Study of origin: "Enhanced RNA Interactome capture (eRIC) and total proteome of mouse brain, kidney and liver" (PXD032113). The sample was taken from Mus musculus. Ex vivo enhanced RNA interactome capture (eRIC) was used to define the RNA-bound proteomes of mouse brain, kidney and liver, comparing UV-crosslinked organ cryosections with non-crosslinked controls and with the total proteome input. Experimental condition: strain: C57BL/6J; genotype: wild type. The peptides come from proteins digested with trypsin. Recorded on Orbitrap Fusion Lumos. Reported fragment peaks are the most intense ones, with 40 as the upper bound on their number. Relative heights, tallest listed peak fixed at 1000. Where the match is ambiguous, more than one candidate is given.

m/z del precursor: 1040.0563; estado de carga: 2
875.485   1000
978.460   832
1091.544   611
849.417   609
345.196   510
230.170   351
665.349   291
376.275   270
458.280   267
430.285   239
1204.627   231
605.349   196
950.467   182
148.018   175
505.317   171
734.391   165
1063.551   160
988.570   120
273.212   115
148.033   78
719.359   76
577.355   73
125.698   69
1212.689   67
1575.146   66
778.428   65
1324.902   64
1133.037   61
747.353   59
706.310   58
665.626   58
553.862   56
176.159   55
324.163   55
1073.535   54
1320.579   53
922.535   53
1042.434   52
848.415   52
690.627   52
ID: [TMT6plex]-DLFEDELIPLC[Carbamidomethyl]EK[TMT6plex], 0.99
Mods: a TMT 6/10/11-plex tag on the N-terminus, carbamidomethylation on C11 and a TMT 6/10/11-plex tag on K13
Formula: C88[13C]8H153N17[15N]2O29S
Calculated mass: 2078.1011 Da
Error: -1.5 ppm
Explained intensity: 83%
Bonds covered: 12 of 12
Organism: Mus musculus
Neutral mass: 2078.098 Da
Assignments:
* 230.170 = whole tag
* 345.196 = b(1)
* 376.275 = y(1)
* 430.285 = a(2)
* 458.280 = b(2)
* 505.317 = y(2)
* 577.355 = a(3)
* 605.349 = b(3)
* 665.349 = y(3)
* 734.391 = b(4)
* 778.428 = y(4)
* 849.417 = b(5)
* 875.485 = y(5)
* 950.467 = a(6)
* 978.460 = b(6)
* 988.570 = y(6)
* 1063.551 = a(7)
* 1073.535 = b(7)-H2O
* 1091.544 = b(7)
* 1204.627 = b(8)
* 1212.689 = y(8)-H2O